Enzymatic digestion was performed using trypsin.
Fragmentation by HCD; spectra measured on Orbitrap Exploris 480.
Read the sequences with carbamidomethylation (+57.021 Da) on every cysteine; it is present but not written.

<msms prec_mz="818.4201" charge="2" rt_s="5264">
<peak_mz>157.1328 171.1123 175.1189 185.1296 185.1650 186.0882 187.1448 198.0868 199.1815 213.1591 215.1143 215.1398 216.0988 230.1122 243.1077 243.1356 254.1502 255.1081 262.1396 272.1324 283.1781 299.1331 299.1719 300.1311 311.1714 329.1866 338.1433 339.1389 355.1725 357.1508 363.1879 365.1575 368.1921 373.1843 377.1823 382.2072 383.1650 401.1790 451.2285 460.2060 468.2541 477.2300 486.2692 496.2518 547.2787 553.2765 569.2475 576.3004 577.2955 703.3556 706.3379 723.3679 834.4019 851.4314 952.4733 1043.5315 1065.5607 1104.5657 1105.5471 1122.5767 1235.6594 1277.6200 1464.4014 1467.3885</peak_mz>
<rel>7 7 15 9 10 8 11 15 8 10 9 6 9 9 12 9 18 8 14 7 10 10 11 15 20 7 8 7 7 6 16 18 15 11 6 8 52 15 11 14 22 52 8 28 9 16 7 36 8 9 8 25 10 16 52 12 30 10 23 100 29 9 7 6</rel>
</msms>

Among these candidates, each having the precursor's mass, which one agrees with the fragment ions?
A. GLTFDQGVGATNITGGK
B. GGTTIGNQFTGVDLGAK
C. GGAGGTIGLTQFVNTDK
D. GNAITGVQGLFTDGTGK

Answer: C
Matched b and y ions stand at 1 for A, 1 for B, 14 for C and 3 for D.

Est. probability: 99%
Fragment annotation:
| m/z | ion |
|---|---|
| 262.1396 | y2 |
| 363.1879 | y3 |
| 477.2300 | y4 |
| 576.3004 | y5 |
| 723.3679 | y6 |
| 851.4314 | y7 |
| 952.4733 | y8 |
| 1065.5607 | y9 |
| 1122.5767 | y10 |
| 1235.6594 | y11 |
| 186.0882 | b3 |
| 243.1077 | b4 |
| 300.1311 | b5 |
| 401.1790 | b6 |
| 460.2060 | y4-NH3 |
| 706.3379 | y6-NH3 |
| 834.4019 | y7-NH3 |
| 1104.5657 | y10-H2O |
| 1105.5471 | y10-NH3 |
| 383.1650 | b6-H2O |
| 496.2518 | b7-H2O |
| 553.2765 | b8-H2O |
| 215.1143 | a4 |
| 373.1843 | a6 |
| 171.1123 | int(IG) |
| 187.1448 | int(TI-CO) |
| 198.0868 | int(NT-H2O) |
| 215.1398 | int(TI) |
| 216.0988 | int(NT) |
| 230.1122 | int(TQ) |
| 377.1823 | int(TQF) |